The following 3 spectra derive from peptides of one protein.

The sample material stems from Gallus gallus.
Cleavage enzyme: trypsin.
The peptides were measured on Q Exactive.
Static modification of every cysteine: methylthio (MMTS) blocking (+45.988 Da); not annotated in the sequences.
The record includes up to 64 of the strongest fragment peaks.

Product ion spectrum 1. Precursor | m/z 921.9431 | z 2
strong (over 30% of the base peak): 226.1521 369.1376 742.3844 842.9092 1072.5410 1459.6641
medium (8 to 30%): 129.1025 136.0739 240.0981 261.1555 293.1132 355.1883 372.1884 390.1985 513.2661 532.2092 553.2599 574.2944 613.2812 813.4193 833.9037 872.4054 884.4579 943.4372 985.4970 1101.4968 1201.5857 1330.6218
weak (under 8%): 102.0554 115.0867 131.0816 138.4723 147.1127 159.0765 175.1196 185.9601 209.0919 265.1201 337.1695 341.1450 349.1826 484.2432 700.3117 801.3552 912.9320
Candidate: SAPKEEESTAAPAPQSSR, high, 99%
Fragment annotation: {"Imm-E": 102.0554, "a2": 131.0816, "b2": 159.0765, "y1": 175.1196, "y3": 349.1826, "int. PKEE": 484.2432, "b5": 513.2661, "y5": 574.2944, "int. PKEEE": 613.2812, "int. PKEEES": 700.3117, "y7": 742.3844, "y8": 813.4193, "y16-H2O 2+": 833.9037, "y16 2+": 842.9092, "y9": 884.4579, "prec-H2O 2+": 912.9320, "y10": 985.4970, "y11": 1072.5410, "b11": 1101.4968, "y12": 1201.5857, "y13": 1330.6218, "y14": 1459.6641}

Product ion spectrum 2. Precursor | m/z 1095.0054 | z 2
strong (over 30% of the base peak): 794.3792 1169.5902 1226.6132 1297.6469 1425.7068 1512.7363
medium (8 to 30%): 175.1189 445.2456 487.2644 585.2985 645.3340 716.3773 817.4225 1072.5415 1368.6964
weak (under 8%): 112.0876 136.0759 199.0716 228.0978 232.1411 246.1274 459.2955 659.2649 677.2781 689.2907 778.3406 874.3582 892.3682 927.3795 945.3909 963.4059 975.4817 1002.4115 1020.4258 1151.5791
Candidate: TGSESSQSGAAGPPGTTAGTGPTGR, high, 99%
Fragment annotation: {"Imm-R-NH3": 112.0876, "y1": 175.1189, "b3-H2O": 228.0978, "y2": 232.1411, "y5": 487.2644, "y13 2+": 585.2985, "y7": 645.3340, "b7-H2O": 659.2649, "b7": 677.2781, "y8": 716.3773, "y9": 817.4225, "b10-H2O": 874.3582, "b10": 892.3682, "b11-H2O": 945.3909, "b11": 963.4059, "y11": 975.4817, "b12-H2O": 1002.4115, "b12": 1020.4258, "y12": 1072.5415, "y13-H2O": 1151.5791, "y13": 1169.5902, "y14": 1226.6132, "y15": 1297.6469, "y16": 1368.6964, "y17": 1425.7068, "y18": 1512.7363}

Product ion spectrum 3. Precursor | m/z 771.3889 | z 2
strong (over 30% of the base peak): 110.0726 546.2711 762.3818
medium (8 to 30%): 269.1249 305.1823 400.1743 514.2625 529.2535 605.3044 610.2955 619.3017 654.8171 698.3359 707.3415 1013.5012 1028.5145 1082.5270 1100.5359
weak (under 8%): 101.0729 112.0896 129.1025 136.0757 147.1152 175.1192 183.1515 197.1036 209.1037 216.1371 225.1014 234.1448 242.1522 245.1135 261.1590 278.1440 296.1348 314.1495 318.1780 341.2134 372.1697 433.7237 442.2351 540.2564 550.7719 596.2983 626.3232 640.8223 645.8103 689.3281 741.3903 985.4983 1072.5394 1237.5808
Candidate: RLEDSPAPFSHASK, high, 99%
Fragment annotation: {"Imm-H": 110.0726, "y1-H2O": 129.1025, "y1": 147.1152, "int. HA": 209.1037, "y2-H2O": 216.1371, "y2": 234.1448, "int. SHA": 296.1348, "y3": 305.1823, "b8 2+": 433.7237, "y4": 442.2351, "b4": 514.2625, "int. PFSHA": 540.2564, "b10 2+": 550.7719, "b11-H2O 2+": 610.2955, "b11 2+": 619.3017, "b12-H2O 2+": 645.8103, "b12 2+": 654.8171, "b13-H2O 2+": 689.3281, "b6": 698.3359, "prec-H2O 2+": 762.3818, "b9": 1013.5012, "y10": 1028.5145, "a10": 1072.5394, "b10-H2O": 1082.5270, "b10": 1100.5359, "b11": 1237.5808}

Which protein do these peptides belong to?
Eukaryotic translation initiation factor 4B (EIF4B, A0A8V0ZQ22).

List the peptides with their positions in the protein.
SAPKEEESTAAPAPQSSR (380-397), TGSESSQSGAAGPPGTTAGTGPTGR (460-484), RLEDSPAPFSHASK (610-623).

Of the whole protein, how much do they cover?
Of 638 residues, they cover 57 (9%).